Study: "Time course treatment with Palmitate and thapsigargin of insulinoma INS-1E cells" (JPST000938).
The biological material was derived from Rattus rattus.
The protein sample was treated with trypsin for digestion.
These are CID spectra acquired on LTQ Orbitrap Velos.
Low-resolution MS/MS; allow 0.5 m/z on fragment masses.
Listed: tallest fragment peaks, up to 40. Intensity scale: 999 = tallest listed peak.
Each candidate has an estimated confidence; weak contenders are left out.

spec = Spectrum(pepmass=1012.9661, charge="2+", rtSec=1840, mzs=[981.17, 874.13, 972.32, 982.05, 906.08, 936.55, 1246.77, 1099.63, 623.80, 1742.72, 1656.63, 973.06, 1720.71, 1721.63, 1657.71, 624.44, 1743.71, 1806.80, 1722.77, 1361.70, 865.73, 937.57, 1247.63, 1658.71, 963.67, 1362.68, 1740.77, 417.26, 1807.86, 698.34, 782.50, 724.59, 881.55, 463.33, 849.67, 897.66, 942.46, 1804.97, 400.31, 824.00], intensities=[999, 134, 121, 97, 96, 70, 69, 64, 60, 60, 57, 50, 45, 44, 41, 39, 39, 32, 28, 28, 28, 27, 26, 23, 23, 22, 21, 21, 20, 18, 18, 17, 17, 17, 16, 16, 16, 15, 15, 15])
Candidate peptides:
* [+42.0106]-GDM[+15.9949]TNSDFYSK[+304.2054]NQR (0.99)
PTMs: acetylation on the N-terminus, oxidation on M3 and an iTRAQ 8-plex tag on K11
Elemental formula: C77[13C]7H129N24[15N]O31S
Error: -1.8 ppm
Explained intensity: 21%
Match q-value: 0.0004
From protein: Plasma membrane calcium-transporting ATPase 2 (Atp2b2, P11506)
Labelled peaks:
mz,ion
417.26,y3
623.80,y7(2+)
906.08,y12(2+)
936.55,y5
937.57,y5+i
963.67,y13(2+)
1099.63,y6
1246.77,y7
1247.63,y7+i
1361.70,y8
1362.68,y8+i
1722.77,b12